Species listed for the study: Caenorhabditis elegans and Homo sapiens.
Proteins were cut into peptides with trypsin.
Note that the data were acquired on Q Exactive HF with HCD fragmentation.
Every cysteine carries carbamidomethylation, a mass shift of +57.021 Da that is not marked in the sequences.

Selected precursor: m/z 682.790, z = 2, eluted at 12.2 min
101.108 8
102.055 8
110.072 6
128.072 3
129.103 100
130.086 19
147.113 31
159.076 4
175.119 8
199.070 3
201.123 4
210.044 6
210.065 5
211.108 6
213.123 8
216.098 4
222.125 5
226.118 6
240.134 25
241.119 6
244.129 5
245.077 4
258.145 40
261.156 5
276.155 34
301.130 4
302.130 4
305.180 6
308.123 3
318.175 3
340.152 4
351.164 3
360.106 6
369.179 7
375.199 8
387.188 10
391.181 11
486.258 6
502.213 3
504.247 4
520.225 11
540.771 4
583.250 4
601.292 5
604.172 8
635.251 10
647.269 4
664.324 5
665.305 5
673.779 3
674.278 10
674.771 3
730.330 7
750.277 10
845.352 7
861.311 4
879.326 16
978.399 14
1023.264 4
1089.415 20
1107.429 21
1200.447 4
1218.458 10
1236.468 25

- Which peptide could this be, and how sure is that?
  #1 KEEVEDDEDEK (confidence 0.99)

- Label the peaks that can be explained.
  147.113  y1
276.155  y2
391.181  y3
520.225  y4
635.251  y5
750.277  y6
879.326  y7
978.399  y8
1107.429  y9
1236.468  y10
258.145  b2
387.188  b3
486.258  b4
730.330  b6
845.352  b7
1089.415  b9
1218.458  b10
129.103  y1-H2O
130.086  y1-NH3
502.213  y4-H2O
861.311  y7-H2O
240.134  b2-H2O
241.119  b2-NH3
369.179  b3-H2O
1200.447  b10-H2O
101.108  a1
673.779  precursor-H2O++
674.278  precursor-NH3++
245.077  internal ED
360.106  internal EDD
102.055  imm E

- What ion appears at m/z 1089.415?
  The peak at m/z 1089.415 is b9: the first 9 residues (KEEVEDDED), charge 1+.

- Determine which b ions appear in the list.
  b2, b3, b4, b6, b7, b9 and b10.

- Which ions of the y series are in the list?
  y1, y2, y3, y4, y5, y6, y7, y8, y9 and y10.

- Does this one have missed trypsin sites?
  n = 1; after K1.